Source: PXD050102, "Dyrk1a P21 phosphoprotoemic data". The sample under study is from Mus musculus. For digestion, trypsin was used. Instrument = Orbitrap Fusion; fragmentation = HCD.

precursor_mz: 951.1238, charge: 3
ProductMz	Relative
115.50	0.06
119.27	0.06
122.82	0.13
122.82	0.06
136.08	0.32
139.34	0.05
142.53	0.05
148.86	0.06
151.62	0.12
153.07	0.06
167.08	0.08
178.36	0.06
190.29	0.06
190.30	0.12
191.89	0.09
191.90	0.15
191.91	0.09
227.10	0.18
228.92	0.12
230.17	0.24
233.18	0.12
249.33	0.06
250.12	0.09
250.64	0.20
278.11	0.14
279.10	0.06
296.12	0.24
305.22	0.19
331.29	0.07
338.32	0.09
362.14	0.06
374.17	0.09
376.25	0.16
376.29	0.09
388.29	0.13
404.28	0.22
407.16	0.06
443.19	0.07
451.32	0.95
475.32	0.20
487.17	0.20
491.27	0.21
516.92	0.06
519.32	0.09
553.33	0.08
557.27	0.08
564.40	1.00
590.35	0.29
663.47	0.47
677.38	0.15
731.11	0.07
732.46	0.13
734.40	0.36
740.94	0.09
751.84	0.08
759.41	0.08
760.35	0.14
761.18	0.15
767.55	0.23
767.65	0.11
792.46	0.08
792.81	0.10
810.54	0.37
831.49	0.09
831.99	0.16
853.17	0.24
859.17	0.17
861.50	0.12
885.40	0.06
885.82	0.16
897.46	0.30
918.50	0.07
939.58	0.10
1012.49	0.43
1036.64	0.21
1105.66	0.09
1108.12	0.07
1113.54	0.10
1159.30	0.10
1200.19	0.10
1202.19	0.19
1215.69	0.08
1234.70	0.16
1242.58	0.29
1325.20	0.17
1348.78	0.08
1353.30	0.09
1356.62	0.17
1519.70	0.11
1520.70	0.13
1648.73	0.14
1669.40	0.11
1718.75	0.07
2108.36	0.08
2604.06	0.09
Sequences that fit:
1) (tmtpro)-AVDSGYDTENYES(ph)PEFVLK(tmtpro): very strong, 99%
Modifications: a TMTpro tag on the N-terminus, phosphorylation on S13 and a TMTpro tag on K19 | Chemical formula: C112[13C]14H190N23[15N]4O45P | Share of listed intensity explained: 51% | Cleavages seen: 18 of 18 | Taxon: Mus musculus
What each peak is: 136.08 = imm(Y), 227.10 = internal-PE, 250.12 = internal-NY-CO, 278.11 = internal-NY, 279.10 = internal-YD, 305.22 = tag ion, 374.17 = internal-PEF, 376.25 = b1, 407.16 = internal-ENY, 451.32 = y1, 475.32 = b2, 553.33 = y7-H3PO4^2, 564.40 = y2, 590.35 = b3, 663.47 = y3, 677.38 = b4, 734.40 = b5, 810.54 = y4, 897.46 = b6, 939.58 = y5, 1012.49 = b7, 1036.64 = y6, 1105.66 = y7-H3PO4, 1113.54 = b8, 1234.70 = y8-H3PO4, 1242.58 = b9, 1356.62 = b10, 1519.70 = b11, 1520.70 = b11 M+1, 1648.73 = b12